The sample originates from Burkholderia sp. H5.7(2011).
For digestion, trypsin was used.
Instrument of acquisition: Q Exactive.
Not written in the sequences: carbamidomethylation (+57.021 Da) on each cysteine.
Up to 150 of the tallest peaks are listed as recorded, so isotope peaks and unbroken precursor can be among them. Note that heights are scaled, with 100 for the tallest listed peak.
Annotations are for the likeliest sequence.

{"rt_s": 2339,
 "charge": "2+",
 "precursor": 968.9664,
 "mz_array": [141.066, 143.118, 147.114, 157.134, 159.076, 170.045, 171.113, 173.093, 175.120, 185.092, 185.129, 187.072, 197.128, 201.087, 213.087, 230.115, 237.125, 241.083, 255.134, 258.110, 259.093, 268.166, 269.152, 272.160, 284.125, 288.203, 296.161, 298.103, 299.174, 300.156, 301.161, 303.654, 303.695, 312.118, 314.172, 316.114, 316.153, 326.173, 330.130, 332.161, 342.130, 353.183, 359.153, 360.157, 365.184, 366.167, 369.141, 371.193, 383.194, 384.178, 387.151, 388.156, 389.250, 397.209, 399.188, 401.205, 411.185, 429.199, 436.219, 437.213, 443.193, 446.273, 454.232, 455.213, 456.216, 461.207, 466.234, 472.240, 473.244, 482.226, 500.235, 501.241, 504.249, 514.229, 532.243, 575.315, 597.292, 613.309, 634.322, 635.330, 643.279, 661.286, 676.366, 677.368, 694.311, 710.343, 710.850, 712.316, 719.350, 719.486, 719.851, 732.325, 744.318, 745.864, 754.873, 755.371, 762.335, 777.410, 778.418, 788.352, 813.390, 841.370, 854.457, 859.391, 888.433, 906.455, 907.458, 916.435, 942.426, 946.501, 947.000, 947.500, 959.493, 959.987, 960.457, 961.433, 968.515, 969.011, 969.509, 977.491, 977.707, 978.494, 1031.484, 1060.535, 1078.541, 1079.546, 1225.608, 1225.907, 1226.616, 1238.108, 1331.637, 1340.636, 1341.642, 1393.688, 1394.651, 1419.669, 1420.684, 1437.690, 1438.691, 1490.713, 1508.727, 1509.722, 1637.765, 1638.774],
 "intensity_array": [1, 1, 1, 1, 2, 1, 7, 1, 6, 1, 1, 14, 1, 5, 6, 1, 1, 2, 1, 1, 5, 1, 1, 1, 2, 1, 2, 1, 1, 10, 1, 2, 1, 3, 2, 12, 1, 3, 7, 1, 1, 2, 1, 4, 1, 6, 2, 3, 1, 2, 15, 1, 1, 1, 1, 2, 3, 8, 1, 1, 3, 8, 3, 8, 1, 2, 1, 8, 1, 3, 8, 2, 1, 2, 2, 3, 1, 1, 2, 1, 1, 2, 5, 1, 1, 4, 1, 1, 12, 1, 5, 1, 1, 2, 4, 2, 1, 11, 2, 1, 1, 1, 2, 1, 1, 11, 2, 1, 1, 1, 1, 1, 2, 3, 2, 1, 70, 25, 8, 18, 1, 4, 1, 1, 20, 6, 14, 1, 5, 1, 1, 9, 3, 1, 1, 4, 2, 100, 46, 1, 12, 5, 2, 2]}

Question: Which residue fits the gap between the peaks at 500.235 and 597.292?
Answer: The peaks are 97.057 apart, matching proline (P) with residue mass 97.053.

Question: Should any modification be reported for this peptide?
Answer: No, none.

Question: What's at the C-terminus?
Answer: Arginine, written R.

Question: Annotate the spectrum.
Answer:
- y1 +R, 175.120
- y2 +I, 288.203
- y3 +T, 389.250
- y4 +G, 446.273
- y5 +E, 575.315
- y6 +T, 676.366
- y7 +T, 777.410
- y8 +E, 906.455
- y9 +A, 977.491
- y10 +T, 1078.541
- y11 +F, 1225.608
- y11 2+, 613.309
- y12 +D, 1340.636
- y13 +P, 1437.690
- y13 2+, 719.350
- y14 +A, 1508.727
- y14 2+, 754.873
- y15 +E, 1637.765
- b2 +LG, 171.113
- b3 +E, 300.156
- b4 +E, 429.199
- b5 +A, 500.235
- b6 +P, 597.292
- b7 +D, 712.316
- b8 +F, 859.391
- y10-H2O, 1060.535
- y13-H2O, 1419.669
- y13-H2O 2+, 710.343
- y14-H2O, 1490.713
- y14-H2O 2+, 745.864
- b4-H2O, 411.185
- b5-H2O, 482.226
- b7-H2O, 694.311
- b8-H2O, 841.370
- b9-H2O, 942.426
- a2, 143.118
- a3, 272.160
- a4, 401.205
- a5, 472.240
- parent-NH3 2+, 960.457
- internal-GT-H2O, 141.066
- internal-GT, 159.076
- internal-TA, 173.093
- internal-PD-CO, 185.092
- internal-GE, 187.072
- internal-EA, 201.087
- internal-PD, 213.087
- internal-EE-H2O, 241.083
- internal-EE, 259.093
- internal-APD, 284.125
- internal-GEE-H2O, 298.103
- internal-EEA-H2O, 312.118
- internal-GEE, 316.114
- internal-EEA, 330.130
- internal-PDF, 360.157
- internal-GEEA, 387.151
- internal-PDFT, 461.207
- internal-PDFTA, 532.243
- internal-PDFTAE, 661.286
- b3 13C, 301.161
- internal-GEEA 13C, 388.156
- a5 13C, 473.244
- b5 13C, 501.241
- y6 13C, 677.368
- y13-H2O 2+ 13C, 710.850
- y13 2+ 13C, 719.851
- y14 2+ 13C, 755.371
- y7 13C, 778.418
- y8 13C, 907.458
- y9 13C, 978.494
- y10 13C, 1079.546
- y11 13C, 1226.616
- y12 13C, 1341.642
- y13-H2O 13C, 1420.684
- y13 13C, 1438.691
- y14 13C, 1509.722
- y15 13C, 1638.774

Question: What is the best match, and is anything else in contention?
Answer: {"LGEEAPDFTAETTEGTIR": "very high, 99%"}

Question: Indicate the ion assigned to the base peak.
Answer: At m/z 1437.690: y13, corresponding to the last 13 residues (PDFTAETTEGTIR), charge 1+.